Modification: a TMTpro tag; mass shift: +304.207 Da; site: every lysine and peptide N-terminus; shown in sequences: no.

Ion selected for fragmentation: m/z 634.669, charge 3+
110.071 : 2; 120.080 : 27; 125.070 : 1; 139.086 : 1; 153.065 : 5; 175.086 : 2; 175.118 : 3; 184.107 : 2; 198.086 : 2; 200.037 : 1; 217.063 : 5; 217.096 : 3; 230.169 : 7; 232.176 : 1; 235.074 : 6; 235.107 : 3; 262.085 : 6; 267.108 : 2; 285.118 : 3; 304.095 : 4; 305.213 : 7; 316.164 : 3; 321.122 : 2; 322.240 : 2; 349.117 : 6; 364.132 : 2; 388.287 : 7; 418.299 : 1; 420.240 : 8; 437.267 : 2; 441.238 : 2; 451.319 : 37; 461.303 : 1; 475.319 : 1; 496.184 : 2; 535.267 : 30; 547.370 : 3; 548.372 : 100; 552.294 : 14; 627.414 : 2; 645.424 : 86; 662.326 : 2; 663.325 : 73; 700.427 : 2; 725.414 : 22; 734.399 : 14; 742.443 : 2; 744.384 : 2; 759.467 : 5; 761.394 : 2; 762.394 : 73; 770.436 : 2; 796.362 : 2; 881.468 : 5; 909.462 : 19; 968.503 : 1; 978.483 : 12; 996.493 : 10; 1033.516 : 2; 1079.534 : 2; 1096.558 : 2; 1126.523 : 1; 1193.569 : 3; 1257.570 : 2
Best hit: DDQVFSM[+15.9949]NPPK, 0.99
PTMs: oxidation on M7
Share of listed intensity explained: 83%
Organism: Mus musculus
Measured neutral mass: 1900.985 Da
Ions assigned:
451.319  y_1
548.372  y_2
645.424  y_3
759.467  y_4
420.240  b_1
535.267  b_2
663.325  b_3
762.394  b_4
909.462  b_5
996.493  b_6
1257.570  b_8
627.414  y_3-18
742.443  y_4-17
744.384  b_4-18
978.483  b_6-18
1079.534  b_7-64
1193.569  b_8-64
734.399  a_4
881.468  a_5
968.503  a_6
217.063  internal SM[+15.9949]-18
217.096  internal FS-18
235.074  internal SM[+15.9949]
235.107  internal FS
262.085  internal M[+15.9949]N
349.117  internal SM[+15.9949]N
496.184  internal FSM[+15.9949]N
120.080  imm(F)
305.213  tag ion

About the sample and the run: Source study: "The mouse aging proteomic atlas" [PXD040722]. The sample under study is from Mus musculus. The sample: strain: C57BL/6J; genotype: wild type; mixed in run: ages 6, 15, 24 and 30 months. Proteolysis was carried out with trypsin. MS instrument: Orbitrap Fusion Lumos.